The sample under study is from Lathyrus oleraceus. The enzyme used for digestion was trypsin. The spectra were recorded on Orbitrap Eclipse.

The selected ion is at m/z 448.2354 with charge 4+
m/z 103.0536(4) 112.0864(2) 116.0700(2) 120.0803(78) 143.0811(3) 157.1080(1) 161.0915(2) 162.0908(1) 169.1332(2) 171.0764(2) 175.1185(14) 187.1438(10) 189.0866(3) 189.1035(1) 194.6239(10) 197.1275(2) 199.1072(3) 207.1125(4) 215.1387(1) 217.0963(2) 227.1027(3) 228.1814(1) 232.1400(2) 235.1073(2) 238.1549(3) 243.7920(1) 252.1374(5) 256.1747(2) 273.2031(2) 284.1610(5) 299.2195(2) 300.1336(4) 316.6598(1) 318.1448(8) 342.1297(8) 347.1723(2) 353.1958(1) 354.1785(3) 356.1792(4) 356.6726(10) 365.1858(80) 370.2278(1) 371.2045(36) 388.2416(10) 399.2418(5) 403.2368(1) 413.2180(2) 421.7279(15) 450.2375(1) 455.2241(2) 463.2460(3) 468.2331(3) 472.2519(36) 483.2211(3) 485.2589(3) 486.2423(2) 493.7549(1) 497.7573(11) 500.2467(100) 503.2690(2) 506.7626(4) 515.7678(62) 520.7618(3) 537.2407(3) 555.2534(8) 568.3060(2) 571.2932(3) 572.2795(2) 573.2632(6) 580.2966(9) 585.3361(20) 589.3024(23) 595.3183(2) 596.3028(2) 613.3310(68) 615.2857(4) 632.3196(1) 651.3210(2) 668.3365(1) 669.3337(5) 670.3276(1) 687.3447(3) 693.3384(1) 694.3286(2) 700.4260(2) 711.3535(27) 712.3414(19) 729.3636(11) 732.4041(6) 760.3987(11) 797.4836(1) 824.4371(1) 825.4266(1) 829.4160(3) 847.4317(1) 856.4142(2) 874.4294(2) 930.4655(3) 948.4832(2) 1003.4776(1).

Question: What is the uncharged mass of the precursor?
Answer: 1788.912 Da, obtained as 4 × (m/z − 1.00728).

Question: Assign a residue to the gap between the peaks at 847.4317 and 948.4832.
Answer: Here the gap is 101.0515, a match for threonine (T) with its residue mass of 101.0477.

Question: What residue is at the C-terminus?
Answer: Arginine, written R.

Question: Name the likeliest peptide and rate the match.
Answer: RVDELFSTIPEDGRR
Estimated confidence: high, 99%

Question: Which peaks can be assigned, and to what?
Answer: 500.2467 (b(4)), 365.1858 (y(6)(2+)), 120.0803 (b(2)-17(2+)), 613.3310 (b(5)), 515.7678 (y(9)(2+)), 472.2519 (y(8)(2+)), 371.2045 (b(3)), 711.3535 (y(6)-18), 589.3024 (y(10)(2+)), 585.3361 (a(5)), 712.3414 (y(6)-17), 421.7279 (y(7)(2+)), 175.1185 (y(1)), 729.3636 (y(6)), 760.3987 (b(6)), 194.6239 (y(3)(2+)), 187.1438 (TI-28 internal), 388.2416 (y(3)), 356.6726 (y(6)-17(2+)), 580.2966 (y(10)-18(2+)), 342.1297 (PED internal), 555.2534 (PEDGR internal), 732.4041 (a(6)), 252.1374 (y(4)(2+)), 506.7626 (y(9)-18(2+)), 356.1792 (y(6)-18(2+)), 207.1125 (FS-28 internal), 615.2857 (y(5)-17), 930.4655 (b(8)-18), 189.0866 (ST internal), 483.2211 (b(4)-17), 485.2589 (y(4)-18), 829.4160 (b(7)-18), 227.1027 (PE internal), 463.2460 (y(8)-18(2+)), 199.1072 (PE-28 internal), 571.2932 (b(10)-17(2+)), 354.1785 (b(3)-17), 413.2180 (y(7)-17(2+)), 503.2690 (y(4)), 595.3183 (b(5)-18), 171.0764 (ST-18 internal), 217.0963 (FS-18 internal), 948.4832 (b(8)), 256.1747 (b(2)), 235.1073 (FS internal), 486.2423 (y(4)-17), 197.1275 (TI-18 internal), 596.3028 (b(5)-17), 161.0915 (ST-28 internal), 112.0864 (imm R-17), 316.6598 (y(5)(2+)), 243.7920 (y(6)(3+)), 157.1080 (y(1)-18), 825.4266 (y(7)-17), 693.3384 (b(12)-17(2+)), 228.1814 (a(2)), 824.4371 (y(7)-18), 847.4317 (b(7)), 353.1958 (b(3)-18), 215.1387 (TI internal)

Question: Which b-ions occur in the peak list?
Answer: b2, b3, b4, b5, b6, b7 and b8.